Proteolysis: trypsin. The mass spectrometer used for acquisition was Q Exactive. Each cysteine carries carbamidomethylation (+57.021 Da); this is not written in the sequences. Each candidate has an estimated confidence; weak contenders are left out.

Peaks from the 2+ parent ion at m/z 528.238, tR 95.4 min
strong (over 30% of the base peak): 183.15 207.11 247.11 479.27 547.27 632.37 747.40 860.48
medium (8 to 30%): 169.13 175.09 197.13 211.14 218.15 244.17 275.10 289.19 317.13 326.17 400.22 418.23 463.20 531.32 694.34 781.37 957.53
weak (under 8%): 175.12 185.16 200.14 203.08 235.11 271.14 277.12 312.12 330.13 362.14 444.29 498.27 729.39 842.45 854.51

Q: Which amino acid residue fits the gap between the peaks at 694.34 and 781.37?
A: Gap: 87.03 | Match: serine (S) | Residue mass: 87.03

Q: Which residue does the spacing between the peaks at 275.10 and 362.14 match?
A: Observed 87.04, residue mass 87.03, matched to serine (S).

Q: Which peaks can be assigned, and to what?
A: {"218.15": "y2", "289.19": "y3", "418.23": "y4", "547.27": "y5", "694.34": "y6", "781.37": "y7", "275.10": "b2", "362.14": "b3", "200.14": "y2-H2O", "400.22": "y4-H2O", "247.11": "a2", "312.12": "internal EEA-H2O", "330.13": "internal EEA"}

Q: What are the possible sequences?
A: [Gln->pyro-Glu]-QYSFEEAAK 99%
Further peaks fit a co-eluting peptide: VPIDTSVLGR, 2+, precursor 528.81. Ions: y1 175.12, b2 197.13, y4 444.29, y5 531.32, y6 632.37, y7 747.40, y8 860.48, y9 957.53